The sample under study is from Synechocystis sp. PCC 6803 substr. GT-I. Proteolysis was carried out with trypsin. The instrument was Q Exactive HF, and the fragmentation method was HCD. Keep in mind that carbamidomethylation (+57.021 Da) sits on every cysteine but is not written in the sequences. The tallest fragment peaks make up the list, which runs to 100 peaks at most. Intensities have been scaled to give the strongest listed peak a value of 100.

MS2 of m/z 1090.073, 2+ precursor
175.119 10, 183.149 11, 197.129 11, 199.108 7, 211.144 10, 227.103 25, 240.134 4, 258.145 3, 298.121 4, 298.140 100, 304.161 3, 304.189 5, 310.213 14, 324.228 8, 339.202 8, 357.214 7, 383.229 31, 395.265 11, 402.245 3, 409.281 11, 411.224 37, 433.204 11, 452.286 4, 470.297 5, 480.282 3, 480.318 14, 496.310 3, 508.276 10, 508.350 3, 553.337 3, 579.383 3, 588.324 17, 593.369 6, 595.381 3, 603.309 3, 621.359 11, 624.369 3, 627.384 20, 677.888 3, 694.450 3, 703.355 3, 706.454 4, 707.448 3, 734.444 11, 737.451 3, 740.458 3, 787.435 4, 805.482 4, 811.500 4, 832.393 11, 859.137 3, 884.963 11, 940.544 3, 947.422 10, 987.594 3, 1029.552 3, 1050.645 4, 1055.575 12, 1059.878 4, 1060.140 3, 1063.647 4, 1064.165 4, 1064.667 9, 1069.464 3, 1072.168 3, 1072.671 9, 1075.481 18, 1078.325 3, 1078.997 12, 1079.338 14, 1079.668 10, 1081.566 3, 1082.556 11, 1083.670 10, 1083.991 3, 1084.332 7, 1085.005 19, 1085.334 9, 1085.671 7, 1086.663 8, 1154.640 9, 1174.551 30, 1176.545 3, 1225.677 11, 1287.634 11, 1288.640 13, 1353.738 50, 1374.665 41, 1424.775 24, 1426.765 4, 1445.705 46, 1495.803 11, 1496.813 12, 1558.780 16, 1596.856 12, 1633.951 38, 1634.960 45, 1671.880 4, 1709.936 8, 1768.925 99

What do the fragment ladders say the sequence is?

The precursor appears at m/z 1090.073 with charge 2+; its neutral mass is 2178.131 Da.

We read the y series from the C-terminus, starting from water plus a proton (19.018):
y1 175.119: +156.101 = R
y3 402.245: +227.126 = a mass that would fit A + R, or L/I + N, or Q + V
y4 588.324: +186.079 = W
y5 703.355: +115.031 = D
y6 832.393: +129.038 = E
y7 947.422: +115.029 = D
y8 1075.481: +128.059 = Q
y9 1174.551: +99.070 = V
y10 1287.634: +113.083 = L/I
y11 1374.665: +87.031 = S
y12 1445.705: +71.040 = A
y13 1558.780: +113.075 = L/I
y14 1671.880: +113.100 = L/I
y15 1768.925: +97.045 = P
Remaining mass between the last y ion and MH+: 410.21 = a gap, left open

Starting from a proton (1.007), the b series reads from the N-terminus:
b2 227.103: +226.096 = a mass that would fit E + P
b3 298.140: +71.037 = A
b4 411.224: +113.084 = L/I
b5 508.276: +97.052 = P
b6 621.359: +113.083 = L/I
b7 734.444: +113.085 = L/I
b8 805.482: +71.038 = A

So far the sequence reads (226.096 Da)ALPLLASLVQDEDW(227.126 Da)R, with masses in place of the unread parts. L is written for L/I.

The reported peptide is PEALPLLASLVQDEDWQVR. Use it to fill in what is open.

Gap 226.096 -> PE (226.095)
Gap 227.126 -> QV (227.127)
The peptide's calculated mass is 2178.132 Da.

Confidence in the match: almost certain
Assignments: y1 = 175.119 | internal-LP-CO = 183.149 | a2 = 199.108 | internal-LP = 211.144 | b2 = 227.103 | b3 = 298.140 | internal-LPL = 324.228 | a4 = 383.229 | internal-ALPL = 395.265 | y3 = 402.245 | b4 = 411.224 | a5 = 480.282 | b5 = 508.276 | y4 = 588.324 | a6 = 593.369 | internal-PLLASL = 595.381 | b6 = 621.359 | y5 = 703.355 | a7 = 706.454 | b7 = 734.444 | b8 = 805.482 | y6 = 832.393 | y15++ = 884.963 | y7 = 947.422 | b10-H2O = 987.594 | y8 = 1075.481 | precursor-NH3++ = 1081.566 | b11-H2O = 1086.663 | y9 = 1174.551 | y10 = 1287.634 | y10 M+1 = 1288.640 | y11 = 1374.665 | y12 = 1445.705 | y13 = 1558.780 | y14 = 1671.880 | y15 = 1768.925